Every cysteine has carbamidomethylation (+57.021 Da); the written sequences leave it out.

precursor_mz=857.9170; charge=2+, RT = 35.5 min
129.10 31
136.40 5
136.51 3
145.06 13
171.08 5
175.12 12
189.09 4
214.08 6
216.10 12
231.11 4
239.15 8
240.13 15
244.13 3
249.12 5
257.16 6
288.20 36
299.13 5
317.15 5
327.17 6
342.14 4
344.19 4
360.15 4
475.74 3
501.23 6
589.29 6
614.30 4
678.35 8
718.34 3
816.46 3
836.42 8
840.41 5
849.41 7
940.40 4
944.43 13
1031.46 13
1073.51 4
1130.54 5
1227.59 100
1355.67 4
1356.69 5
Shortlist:
1) (carb)-TSQKPVSPEEGEDIR	85%
2) none of these	15%
Modified residues: carbamylation on the N-terminus
Theoretical neutral mass: 1713.8170 Da
Matched intensity: 65%
Bonds covered: 10 of 14
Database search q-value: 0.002
Residues whose order the peaks leave open: S2-Q3, P8-E9, G11-D13
Peak annotations: 145.06 = b1 | 175.12 = y1 | 214.08 = b2-H2O | 216.10 = internal-SQ | 257.16 = internal-QK | 288.20 = y2 | 342.14 = b3-H2O | 344.19 = internal-SQK | 360.15 = b3 | 589.29 = y5 | 614.30 = y11²⁺ | 678.35 = y12²⁺ | 718.34 = y6 | 849.41 = precursor-NH3²⁺ | 944.43 = y8 | 1031.46 = y9 | 1130.54 = y10 | 1227.59 = y11 | 1355.67 = y12

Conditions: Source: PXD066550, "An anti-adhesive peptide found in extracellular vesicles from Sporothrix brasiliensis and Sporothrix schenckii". Sample organism: Sporothrix sp. Proteolysis was carried out with trypsin. Spectra were recorded on Orbitrap Exploris 480 using HCD fragmentation.